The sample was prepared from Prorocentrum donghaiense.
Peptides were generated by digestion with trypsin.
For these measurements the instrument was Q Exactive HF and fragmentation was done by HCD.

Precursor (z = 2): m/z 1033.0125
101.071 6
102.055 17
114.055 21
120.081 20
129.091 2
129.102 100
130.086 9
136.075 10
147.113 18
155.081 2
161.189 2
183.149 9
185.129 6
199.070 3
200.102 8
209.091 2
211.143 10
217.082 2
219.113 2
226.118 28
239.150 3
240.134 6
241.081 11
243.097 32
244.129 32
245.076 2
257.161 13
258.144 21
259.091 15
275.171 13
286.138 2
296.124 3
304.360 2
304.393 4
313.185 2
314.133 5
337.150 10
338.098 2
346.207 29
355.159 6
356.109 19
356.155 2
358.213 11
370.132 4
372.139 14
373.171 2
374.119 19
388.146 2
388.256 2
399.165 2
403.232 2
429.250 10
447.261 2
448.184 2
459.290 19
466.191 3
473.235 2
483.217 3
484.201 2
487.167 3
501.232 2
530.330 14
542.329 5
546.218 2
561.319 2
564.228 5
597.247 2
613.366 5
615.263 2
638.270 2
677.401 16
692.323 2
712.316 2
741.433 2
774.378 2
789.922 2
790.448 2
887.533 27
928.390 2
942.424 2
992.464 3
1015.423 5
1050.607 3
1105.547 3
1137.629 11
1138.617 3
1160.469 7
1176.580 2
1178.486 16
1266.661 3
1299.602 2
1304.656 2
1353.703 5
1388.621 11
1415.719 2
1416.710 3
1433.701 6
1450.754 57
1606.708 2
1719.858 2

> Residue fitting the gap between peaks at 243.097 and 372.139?
The spacing comes out at 129.042. That corresponds to glutamate (E), residue mass 129.043.

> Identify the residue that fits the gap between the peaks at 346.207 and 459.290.
For a gap of 113.083, the match is leucine or isoleucine (L/I), with residue mass 113.084.

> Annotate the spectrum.
y1-H2O 129.102 | y13 1450.754 | DK internal 244.129 | b2 243.097 | y3 346.207 | y8 887.533 | b1 114.055 | y2-NH3 258.144 | imm(F) 120.081 | EED internal 374.119 | EED-H2O internal 356.109 | y4 459.290 | y1 147.113 | imm(E) 102.055 | b10 1178.486 | y6 677.401 | EE internal 259.091 | b3 372.139 | y5 530.330 | y2 275.171 | y2-H2O 257.161 | EE-H2O internal 241.081 | y10 1137.629 | b12 1388.621 | PIF internal 358.213 | imm(Y) 136.075 | PIFA internal 429.250 | PI internal 211.143 | PI-CO internal 183.149 | y1-NH3 130.086 | AQ internal 200.102 | b10-H2O 1160.469 | imm(Q) 101.071 | EDK-H2O internal 355.159 | AL internal 185.129 | PSE internal 314.133 | y12 1353.703 | PSESY internal 564.228 | b9 1015.423 | PIFALA internal 613.366 | PIFAL internal 542.329 | y9 1050.607 | b4 487.167 | SE-H2O internal 199.070 | PSE-H2O internal 296.124 | y11 1266.661 | b14 1606.708 | SE internal 217.082 | EDK internal 373.171 | ED internal 245.076 | y14^2 789.922 | KPS internal 313.185 | b5 615.263 | b5-H2O 597.247 | b11^2 638.270 | FA internal 219.113 | b8 928.390 | b6 712.316 | FALA internal 403.232

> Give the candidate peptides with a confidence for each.
(ac)-AEEDKPSESYPIFALAQK - high, 99%

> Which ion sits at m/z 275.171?
Ion: y2. m/z: 275.171. Corresponds to the last 2 residues (QK), charge 1+.

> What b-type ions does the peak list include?
b1, b2, b3, b4, b5, b6, b8, b9, b10, b11, b12 and b14.

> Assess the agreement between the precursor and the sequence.
The m/z calculates to 1033.0099, so the error is +2.6 ppm.

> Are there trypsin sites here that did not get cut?
Zero missed sites.